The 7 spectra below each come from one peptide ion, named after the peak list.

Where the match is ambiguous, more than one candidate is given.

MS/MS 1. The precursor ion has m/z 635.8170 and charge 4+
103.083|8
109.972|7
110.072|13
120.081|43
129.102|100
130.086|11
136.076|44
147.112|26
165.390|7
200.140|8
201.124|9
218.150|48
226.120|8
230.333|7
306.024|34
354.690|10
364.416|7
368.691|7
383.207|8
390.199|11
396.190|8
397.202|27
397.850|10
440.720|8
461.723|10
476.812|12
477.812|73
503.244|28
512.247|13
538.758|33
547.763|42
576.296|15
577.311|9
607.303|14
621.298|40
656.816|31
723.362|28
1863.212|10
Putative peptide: VDLRDHGETAFAVYDKFSVGDAK
Estimated confidence: almost certain, 99%
Close rivals: none
Fragment ions:
H immonium	110.07
F immonium	120.08
y1-H2O+	129.10
y1-NH3+	130.09
Y immonium	136.08
y1+	147.11
y2-H2O+	200.14
y2-NH3+	201.12
y2+	218.15
b6++	368.69
y4+	390.20
b7++	397.20
b8++	461.72
b9-H2O++	503.24
b9++	512.25
b10-H2O++	538.76
b10++	547.76
y6+	576.30
b11++	621.30
b12++	656.82
y7+	723.36

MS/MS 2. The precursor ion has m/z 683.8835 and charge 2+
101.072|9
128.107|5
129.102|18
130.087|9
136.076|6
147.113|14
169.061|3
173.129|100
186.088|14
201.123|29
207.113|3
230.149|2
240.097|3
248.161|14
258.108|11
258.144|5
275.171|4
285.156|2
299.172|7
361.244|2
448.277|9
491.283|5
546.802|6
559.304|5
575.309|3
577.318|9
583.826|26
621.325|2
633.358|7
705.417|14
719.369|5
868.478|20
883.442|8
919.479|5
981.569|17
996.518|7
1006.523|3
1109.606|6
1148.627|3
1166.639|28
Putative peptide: TVGQLYKESLTK
Estimated confidence: almost certain, 99%
Close rivals: none
Fragment ions:
Q immonium	101.07
y1-H2O+	129.10
y1-NH3+	130.09
Y immonium	136.08
y1+	147.11
a2+	173.13
int(GQ)	186.09
b2+	201.12
a3+	230.15
y2+	248.16
b3+	258.14
int(VGQ)	285.16
int(GQL)	299.17
y3+	361.24
y4+	448.28
y8++	491.28
y9-NH3++	546.80
y5-H2O+	559.30
y10-NH3++	575.31
y5+	577.32
y10++	583.83
y11++	633.36
y6+	705.42
y7+	868.48
b8+	919.48
y8+	981.57
b9+	1006.52
y10-H2O+	1148.63
y10+	1166.64

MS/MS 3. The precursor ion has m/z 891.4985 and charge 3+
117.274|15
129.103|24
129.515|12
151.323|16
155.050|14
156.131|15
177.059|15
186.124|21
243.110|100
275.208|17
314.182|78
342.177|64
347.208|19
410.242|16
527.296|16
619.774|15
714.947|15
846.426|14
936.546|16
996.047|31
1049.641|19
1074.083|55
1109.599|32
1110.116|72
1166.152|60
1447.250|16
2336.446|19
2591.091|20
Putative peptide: GANVIAGVWLEEAGQKLSIYNALKK
Estimated confidence: highly likely, 90%
Close rivals: none
Fragment ions:
y1-H2O+	129.10
b3+	243.11
y2+	275.21
a4+	314.18
b4+	342.18
y8+	936.55
y17++	996.05
y9+	1049.64
y19++	1074.08
y20++	1109.60
y21++	1166.15

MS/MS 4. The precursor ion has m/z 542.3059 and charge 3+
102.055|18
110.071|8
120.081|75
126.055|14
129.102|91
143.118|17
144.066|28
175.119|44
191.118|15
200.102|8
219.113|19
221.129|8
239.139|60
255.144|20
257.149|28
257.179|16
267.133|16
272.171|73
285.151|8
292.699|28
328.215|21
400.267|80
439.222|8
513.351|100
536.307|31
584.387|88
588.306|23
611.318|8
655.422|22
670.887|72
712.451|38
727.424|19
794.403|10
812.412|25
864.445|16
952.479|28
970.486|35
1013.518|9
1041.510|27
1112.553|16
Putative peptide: LDLSENQIQAIPRK
Estimated confidence: highly likely, 90%
Close rivals: none
Fragment ions:
E immonium	102.06
y1-H2O+	129.10
y4++	257.18
y5++	292.70
y3+	400.27
y4+	513.35
p-H2O+++	536.31
y5+	584.39
y6+	712.45
a9+	1013.52
b9+	1041.51
b10+	1112.55

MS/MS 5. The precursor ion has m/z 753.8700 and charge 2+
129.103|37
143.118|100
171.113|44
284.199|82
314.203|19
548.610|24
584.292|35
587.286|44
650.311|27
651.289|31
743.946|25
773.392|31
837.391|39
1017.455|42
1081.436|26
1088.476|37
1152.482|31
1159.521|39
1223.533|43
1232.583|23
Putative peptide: GILAADESVGTM[+15.9949]GNR
Estimated confidence: highly likely, 90%
Close rivals: none
Fragment ions:
a2+	143.12
b2+	171.11
b3+	284.20
y6-CH4SO+	587.29
y6+	651.29
y8-CH4SO+	773.39
y8+	837.39
y10-CH4SO+	1017.46
y11+	1152.48
y12+	1223.53

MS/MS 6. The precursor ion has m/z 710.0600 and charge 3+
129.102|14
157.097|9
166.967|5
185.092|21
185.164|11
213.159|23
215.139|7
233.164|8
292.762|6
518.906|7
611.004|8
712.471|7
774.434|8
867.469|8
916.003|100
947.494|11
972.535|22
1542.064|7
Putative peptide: SPLPWQHRLEGDTLIIPR
Estimated confidence: highly likely, 90%
Close rivals: none
Fragment ions:
a2+	157.10
b2+	185.09
int(TL)	215.14
y15+++	611.00
y6+	712.47
y13++	774.43
y14++	867.47
y15++	916.00
y16++	972.54

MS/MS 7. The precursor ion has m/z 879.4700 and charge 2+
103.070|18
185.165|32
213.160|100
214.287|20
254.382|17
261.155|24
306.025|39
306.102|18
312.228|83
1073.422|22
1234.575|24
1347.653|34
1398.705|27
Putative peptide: VIVVITDGRSQDDVNK
Estimated confidence: highly likely, 90%
Close rivals: none
Fragment ions:
a2+	185.17
b2+	213.16
y2+	261.16
b3+	312.23
y11+	1234.58
y12+	1347.65
b13+	1398.71

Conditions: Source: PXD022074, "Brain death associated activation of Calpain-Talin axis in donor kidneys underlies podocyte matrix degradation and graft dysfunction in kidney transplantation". Sample: Homo sapiens. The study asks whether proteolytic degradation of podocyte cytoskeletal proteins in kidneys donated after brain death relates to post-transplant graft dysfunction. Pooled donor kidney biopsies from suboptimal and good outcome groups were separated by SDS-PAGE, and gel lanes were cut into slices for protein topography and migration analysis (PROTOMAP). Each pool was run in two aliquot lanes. Enzyme used for proteolysis: trypsin. Source instrument: Q Exactive HF.